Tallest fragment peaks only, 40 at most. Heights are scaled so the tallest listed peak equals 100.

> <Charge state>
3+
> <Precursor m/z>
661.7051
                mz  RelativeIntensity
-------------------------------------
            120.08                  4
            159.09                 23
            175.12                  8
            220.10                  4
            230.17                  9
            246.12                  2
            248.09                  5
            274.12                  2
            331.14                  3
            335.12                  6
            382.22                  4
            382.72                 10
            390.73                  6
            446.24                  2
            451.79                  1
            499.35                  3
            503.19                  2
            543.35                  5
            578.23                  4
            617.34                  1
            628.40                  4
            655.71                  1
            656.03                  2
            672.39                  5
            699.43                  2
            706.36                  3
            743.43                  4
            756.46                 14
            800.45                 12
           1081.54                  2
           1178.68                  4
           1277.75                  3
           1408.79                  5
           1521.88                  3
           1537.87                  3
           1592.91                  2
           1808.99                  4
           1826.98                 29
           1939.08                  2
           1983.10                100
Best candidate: [TMT6plex]-TDK[TMT6plex]VFEVMLATDR (99%)
Modified residues: a TMT 6/10/11-plex tag on the N-terminus and a TMT 6/10/11-plex tag on K3 | Backbone bonds with an ion: 8 of 12 | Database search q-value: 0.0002 | Protein match: Protein-L-isoaspartate(D-aspartate) O-methyltransferase (Pcmt1, P23506) | Organism: Mus musculus
Annotated peaks: 175.12 (y1+) | 706.36 (y6+) | 1081.54 (y9+) | 1537.87 (y11+) | 446.24 (b2+) | 451.79 (b4++) | 1178.68 (b6+) | 1277.75 (b7+) | 1408.79 (b8+) | 1521.88 (b9+) | 1592.91 (b10+) | 1808.99 (b12+) | 656.03 (prec-NH3+++) | 1983.10 (prec+) | 120.08 (immonium F) | 230.17 (intact tag)

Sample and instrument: Sample species: Mus musculus. The study asks how loss of fatty acid 2-hydroxylase (FA2H), the cause of spastic paraplegia 35, changes the protein make-up of central nervous system myelin. Brain myelin from wild-type and FA2H knockout mice aged 6, 13 and 17 months was compared by TMT-labelled quantitative proteomics. The sample: material: brain myelin; mixed conditions: wild type and FA2H knockout at 6, 13 and 17 months. Digested with trypsin. The peptides were measured on LTQ Orbitrap Velos. Note that fragments of known charge are reported as if singly charged.